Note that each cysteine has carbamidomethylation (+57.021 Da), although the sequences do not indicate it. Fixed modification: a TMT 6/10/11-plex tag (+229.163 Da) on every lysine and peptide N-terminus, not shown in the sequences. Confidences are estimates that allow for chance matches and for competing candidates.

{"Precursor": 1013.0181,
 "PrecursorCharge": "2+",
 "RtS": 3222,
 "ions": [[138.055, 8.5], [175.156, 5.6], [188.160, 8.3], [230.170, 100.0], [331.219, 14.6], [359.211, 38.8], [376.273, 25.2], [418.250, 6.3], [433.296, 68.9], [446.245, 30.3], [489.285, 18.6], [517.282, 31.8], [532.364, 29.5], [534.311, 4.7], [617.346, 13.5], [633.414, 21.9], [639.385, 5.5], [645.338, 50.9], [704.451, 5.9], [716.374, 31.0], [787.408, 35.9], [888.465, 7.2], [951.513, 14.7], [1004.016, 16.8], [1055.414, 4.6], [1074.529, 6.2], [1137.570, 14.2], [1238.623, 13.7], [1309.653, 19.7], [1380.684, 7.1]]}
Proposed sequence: ESAQAATGECSATVGK
Estimated probability: 0.99
PTMs: only the fixed ones | Formula: C77[13C]8H143N21[15N]2O31S | Theoretical neutral mass: 2024.0250 Da | Mass error: -1.7 ppm | Matched intensity: 94% | Bond coverage: 13 of 15 | Protein: Cystatin kininogen-type domain-containing protein (KNG1, A0ABI7ZEX4) | Residues: 98-113 | Organism: Felis catus | Precursor neutral mass: 2024.022 Da | Residues the ladder does not order: G8-E9, C10-S11
Fragment annotation:
376.273 → y1
433.296 → y2
532.364 → y3
633.414 → y4
704.451 → y5
951.513 → y7
1137.570 → y9
1238.623 → y10
1309.653 → y11
1380.684 → y12
359.211 → b1
446.245 → b2
517.282 → b3
645.338 → b4
716.374 → b5
787.408 → b6
888.465 → b7
1074.529 → b9
331.219 → a1
418.250 → a2
489.285 → a3
617.346 → a4
1004.016 → prec-H2O(2+)
230.170 → intact tag

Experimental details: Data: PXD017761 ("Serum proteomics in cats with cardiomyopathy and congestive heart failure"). The material is from Felis catus. The study looks for serum protein biomarkers of feline primary cardiomyopathy with congestive heart failure. Serum from cats with cardiomyopathy and congestive heart failure, cats with asymptomatic cardiomyopathy and healthy cats was compared by TMT-based quantitative proteomics. Each run is a TMT sixplex pool of five samples plus a pooled internal standard. Recorded for this sample: material: serum. Proteins were digested with trypsin. Analysis was carried out on Q Exactive.